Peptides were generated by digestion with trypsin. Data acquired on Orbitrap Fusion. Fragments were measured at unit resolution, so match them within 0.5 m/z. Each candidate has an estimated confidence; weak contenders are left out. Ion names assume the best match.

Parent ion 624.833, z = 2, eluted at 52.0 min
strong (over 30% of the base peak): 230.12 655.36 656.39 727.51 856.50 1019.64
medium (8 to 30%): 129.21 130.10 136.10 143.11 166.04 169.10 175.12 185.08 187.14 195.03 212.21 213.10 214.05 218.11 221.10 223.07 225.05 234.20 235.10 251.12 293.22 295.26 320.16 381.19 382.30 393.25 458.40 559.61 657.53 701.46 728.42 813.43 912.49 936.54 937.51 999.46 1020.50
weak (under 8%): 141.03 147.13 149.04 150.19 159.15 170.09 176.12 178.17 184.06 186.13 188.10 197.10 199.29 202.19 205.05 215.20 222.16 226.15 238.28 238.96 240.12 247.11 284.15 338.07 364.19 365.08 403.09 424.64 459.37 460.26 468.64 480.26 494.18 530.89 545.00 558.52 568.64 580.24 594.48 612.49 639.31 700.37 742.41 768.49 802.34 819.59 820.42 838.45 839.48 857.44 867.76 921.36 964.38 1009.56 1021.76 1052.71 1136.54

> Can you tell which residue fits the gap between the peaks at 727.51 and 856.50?
Gap 128.99: glutamate (E), residue mass 129.04.

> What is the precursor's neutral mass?
The expression (m/z − 1.00728) × 2 evaluates to 1247.651 Da.

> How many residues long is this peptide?
It contains 11 residues.

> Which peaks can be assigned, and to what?
imm(Y) (136.10), y_1 (175.12), a_2 (202.19), b_2-18 (212.21), b_2-17 (213.10), b_2 (230.12), y_7^2+ (364.19), b_3 (393.25), y_4 (458.40), a_4 (494.18), y_6 (656.39), y_6 M+1 (657.53), y_7 (727.51), y_7 M+1 (728.42), y_8-18 (838.45), y_8-17 (839.48), y_8 (856.50), y_8 M+1 (857.44), y_9 (1019.64), y_9 M+1 (1020.50)

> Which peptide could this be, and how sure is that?
TQYEAPTGLLR [99%]

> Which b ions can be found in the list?
b2 and b3.

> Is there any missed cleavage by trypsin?
No.

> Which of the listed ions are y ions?
y1, y4, y6, y7, y8 and y9.

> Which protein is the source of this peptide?
Acyl-AMP synthetase (MSMEI_3384, I7G1Y7), residues 7 to 17.